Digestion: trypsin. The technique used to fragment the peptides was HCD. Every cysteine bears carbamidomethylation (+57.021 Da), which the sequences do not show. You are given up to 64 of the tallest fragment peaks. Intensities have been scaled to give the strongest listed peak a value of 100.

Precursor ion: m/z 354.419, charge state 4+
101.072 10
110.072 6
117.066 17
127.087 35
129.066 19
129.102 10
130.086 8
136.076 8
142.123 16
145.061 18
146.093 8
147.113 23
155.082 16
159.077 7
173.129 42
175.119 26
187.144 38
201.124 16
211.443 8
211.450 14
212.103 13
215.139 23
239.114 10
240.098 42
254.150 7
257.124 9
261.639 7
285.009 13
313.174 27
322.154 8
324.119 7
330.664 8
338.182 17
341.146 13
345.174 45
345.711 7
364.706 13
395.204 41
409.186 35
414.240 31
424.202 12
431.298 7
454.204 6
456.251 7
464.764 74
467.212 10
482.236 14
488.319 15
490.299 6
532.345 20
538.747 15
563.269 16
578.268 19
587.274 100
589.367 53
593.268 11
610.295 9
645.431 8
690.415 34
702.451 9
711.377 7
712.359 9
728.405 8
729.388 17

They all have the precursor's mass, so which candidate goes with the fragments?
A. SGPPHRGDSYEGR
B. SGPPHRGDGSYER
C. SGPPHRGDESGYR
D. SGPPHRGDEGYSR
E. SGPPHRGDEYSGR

C, i.e. SGPPHRGDESGYR. b and y ions matched: 7 for A, 7 for B, 11 for C, 9 for D and 9 for E.

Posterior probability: 99%
Peaks accounted for: 587.274 is y10²⁺, 345.174 is b7²⁺, 395.204 is y3, 175.119 is y1, 578.268 is y10-H2O²⁺, 145.061 is b2, 117.066 is a2, 338.182 is y2, 563.269 is internal-PHRGD, 538.747 is y9²⁺, 211.450 is b6³⁺, 482.236 is y4, 424.202 is y11³⁺, 593.268 is y5-H2O, 467.212 is b9²⁺, 136.076 is imm. Y, 110.072 is imm. H